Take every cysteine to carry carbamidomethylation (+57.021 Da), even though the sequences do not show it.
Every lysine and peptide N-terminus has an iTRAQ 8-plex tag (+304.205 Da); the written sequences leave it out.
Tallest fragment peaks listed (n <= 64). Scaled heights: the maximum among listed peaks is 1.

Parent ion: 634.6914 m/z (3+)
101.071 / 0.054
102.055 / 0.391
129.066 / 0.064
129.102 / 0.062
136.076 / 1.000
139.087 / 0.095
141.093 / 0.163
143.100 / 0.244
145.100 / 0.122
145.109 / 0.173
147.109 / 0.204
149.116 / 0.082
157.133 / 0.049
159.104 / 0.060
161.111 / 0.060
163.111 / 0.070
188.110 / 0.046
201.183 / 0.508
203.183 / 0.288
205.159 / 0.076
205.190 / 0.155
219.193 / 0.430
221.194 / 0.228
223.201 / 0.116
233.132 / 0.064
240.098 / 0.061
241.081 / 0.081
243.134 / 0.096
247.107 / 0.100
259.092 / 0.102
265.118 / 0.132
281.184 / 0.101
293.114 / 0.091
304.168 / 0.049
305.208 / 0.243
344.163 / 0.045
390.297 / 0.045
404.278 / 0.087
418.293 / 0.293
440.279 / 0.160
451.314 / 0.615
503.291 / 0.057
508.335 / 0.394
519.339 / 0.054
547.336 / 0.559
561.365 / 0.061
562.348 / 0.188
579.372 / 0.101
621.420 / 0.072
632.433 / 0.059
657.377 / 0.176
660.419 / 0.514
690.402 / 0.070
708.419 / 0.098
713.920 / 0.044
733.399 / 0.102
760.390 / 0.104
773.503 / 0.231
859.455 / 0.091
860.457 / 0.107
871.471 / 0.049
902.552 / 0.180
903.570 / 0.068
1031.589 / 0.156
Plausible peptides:
  LELLEEYEQK	high, 99%
Modified residues: only the fixed ones
Elemental formula: C72[13C]14H140N18[15N]2O27
Bonds covered: 9 of 9
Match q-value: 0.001
Protein: ATP-dependent DNA helicase (pcrA, B0JUH2)
Organism: Microcystis aeruginosa
Neutral mass: 1901.052 Da
Identified fragments:
101.07	immonium Q
102.06	immonium E
136.08	immonium Y
305.21	intact tag
390.30	a1
418.29	b1
451.31	y1
519.34	a2
547.34	b2
561.37	y2-H2O
562.35	y2-NH3
579.37	y2
632.43	a3
660.42	b3
690.40	y3-H2O
708.42	y3
773.50	b4
871.47	y4
902.55	b5
1031.59	b6

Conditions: Sample source (organism): Microcystis aeruginosa. Recorded for this sample: strain: FACHB-905; material: cells; medium: BG-11 with varied phosphorus; time: 7 days; mixed conditions: phosphorus 5.4 mg/L (2 replicates), 0.054 mg/L (3 replicates), 0 mg/L (3 replicates); fraction: SCX fraction 6. The digest was prepared with trypsin. How were the spectra acquired? On Q Exactive HF, using HCD.